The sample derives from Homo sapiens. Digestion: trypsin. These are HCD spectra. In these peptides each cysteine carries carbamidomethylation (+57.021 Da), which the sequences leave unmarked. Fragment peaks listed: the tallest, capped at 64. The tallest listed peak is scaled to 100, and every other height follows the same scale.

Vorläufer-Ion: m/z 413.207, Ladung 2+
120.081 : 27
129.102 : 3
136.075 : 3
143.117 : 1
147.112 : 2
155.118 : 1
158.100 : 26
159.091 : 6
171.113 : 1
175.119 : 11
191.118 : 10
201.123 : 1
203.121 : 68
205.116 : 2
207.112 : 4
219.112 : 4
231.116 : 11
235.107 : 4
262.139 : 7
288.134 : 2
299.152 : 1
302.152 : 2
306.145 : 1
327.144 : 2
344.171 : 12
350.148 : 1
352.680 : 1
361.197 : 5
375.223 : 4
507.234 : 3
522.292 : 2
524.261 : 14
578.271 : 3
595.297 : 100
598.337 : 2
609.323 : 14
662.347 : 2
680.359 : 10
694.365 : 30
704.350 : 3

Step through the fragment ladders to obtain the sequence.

The precursor at m/z 413.207 with charge 2+ has a neutral mass of 824.399 Da.

y series, reading in from the C-terminus, initial value water plus a proton (19.018):
y1 175.119: +156.101 = R
y2 361.197: +186.078 = W
y3 524.261: +163.064 = Y
y4 595.297: +71.036 = A
y5 694.365: +99.068 = V
From the end of the y ladder to the whole peptide (MH+): 131.04 = M

b fragments, read from the N-terminus, starting with one proton (1.007):
b2 231.116: +230.109 = a gap, perhaps E + T, or M + V
b3 302.152: +71.036 = A
Delta mass, final b ion to full peptide (MH+ minus water): 505.24 = a gap that this step does not resolve

We match the spectrum to MVAYWR, calculated mass 824.400 Da.

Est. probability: 0.99
Ions assigned:
175.119	y1
361.197	y2
524.261	y3
595.297	y4
694.365	y5
231.116	b2
302.152	b3
344.171	y2-NH3
507.234	y3-NH3
578.271	y4-NH3
203.121	a2
143.117	int. VA-CO
171.113	int. VA
207.112	int. AY-CO
235.107	int. AY
350.148	int. YW
136.075	immonium Y
159.091	immonium W